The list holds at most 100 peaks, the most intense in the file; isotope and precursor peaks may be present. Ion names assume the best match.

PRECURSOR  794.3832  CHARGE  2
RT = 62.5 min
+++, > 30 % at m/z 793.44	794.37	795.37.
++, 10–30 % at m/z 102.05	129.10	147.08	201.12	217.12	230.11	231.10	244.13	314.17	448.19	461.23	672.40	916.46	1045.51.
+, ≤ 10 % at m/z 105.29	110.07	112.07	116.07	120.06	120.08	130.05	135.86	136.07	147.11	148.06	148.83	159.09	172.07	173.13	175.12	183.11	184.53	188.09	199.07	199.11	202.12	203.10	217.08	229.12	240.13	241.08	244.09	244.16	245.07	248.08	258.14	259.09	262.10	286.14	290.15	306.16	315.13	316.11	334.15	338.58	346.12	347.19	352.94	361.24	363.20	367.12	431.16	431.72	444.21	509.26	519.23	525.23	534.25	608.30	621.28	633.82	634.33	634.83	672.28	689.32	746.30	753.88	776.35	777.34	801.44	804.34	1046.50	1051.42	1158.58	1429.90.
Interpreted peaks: 102.05 = a1, 175.12 = y1, 231.10 = a2, 241.08 = b2-H2O, 259.09 = b2, 316.11 = b3, 363.20 = y3, 525.23 = b5-H2O, 672.28 = b6, 672.40 = y6, 794.37 = p++, 801.44 = y7, 916.46 = y8, 1045.51 = y9, 1158.58 = y10
Sequence: EEGNIEDEPLVTSR
Estimated confidence: 0.99
PTMs: none | Molecular formula: C65H106N18O28 | Monoisotopic mass: 1586.7424 Da | Bonds covered: 9 of 13 | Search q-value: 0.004 | Termini: one end was not made by the enzyme

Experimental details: The sample material stems from Blautia producta ATCC 27340 = DSM 2950. Experimental condition: strain: DSM 2950; genome: CP039126; material: cells; time: exponential phase; medium: YCFA; extract: low-molecular-weight fraction, basic depletion (ACN/TEAB). The digest was prepared with trypsin. Precursor fragmentation: HCD.